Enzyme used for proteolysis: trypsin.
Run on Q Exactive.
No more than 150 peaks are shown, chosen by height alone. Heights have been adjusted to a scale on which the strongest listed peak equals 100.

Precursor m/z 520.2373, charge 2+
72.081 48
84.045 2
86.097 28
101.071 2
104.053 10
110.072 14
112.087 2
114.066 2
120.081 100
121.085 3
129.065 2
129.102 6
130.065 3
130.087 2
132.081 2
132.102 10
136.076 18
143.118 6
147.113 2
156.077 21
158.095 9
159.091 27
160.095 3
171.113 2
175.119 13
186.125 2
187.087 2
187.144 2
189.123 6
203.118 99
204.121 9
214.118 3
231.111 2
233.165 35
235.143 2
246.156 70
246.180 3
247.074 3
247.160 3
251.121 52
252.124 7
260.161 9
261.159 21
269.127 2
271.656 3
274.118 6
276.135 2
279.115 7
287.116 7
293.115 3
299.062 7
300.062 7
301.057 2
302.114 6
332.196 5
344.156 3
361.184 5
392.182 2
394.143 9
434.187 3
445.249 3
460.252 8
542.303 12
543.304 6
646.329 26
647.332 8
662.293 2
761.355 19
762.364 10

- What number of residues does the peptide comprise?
  8 residues long.

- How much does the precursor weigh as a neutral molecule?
  1038.460 Da. Working: subtract the proton mass 1.00728 from the m/z, then multiply by 2.

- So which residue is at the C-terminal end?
  The residue is arginine (R).

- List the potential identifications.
  FMDWVDAR [near certain]

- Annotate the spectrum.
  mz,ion
72.081,Imm-V
104.053,Imm-M
112.087,Imm-R-NH3
120.081,Imm-F
121.085,Imm-F+i
158.095,y1-NH3
159.091,Imm-W
160.095,Imm-W+i
175.119,y1
246.156,y2
247.074,int MD
247.160,y2+i
251.121,a2
252.124,a2+i
274.118,int DW-CO
279.115,b2
302.114,int DW
344.156,y3-NH3
361.184,y3
394.143,b3
460.252,y4
646.329,y5
647.332,y5+i
761.355,y6
762.364,y6+i

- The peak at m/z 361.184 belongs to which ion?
  mz=361.184; ion=y3; description=the last 3 residues (DAR), charge 1+

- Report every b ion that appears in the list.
  b2 and b3.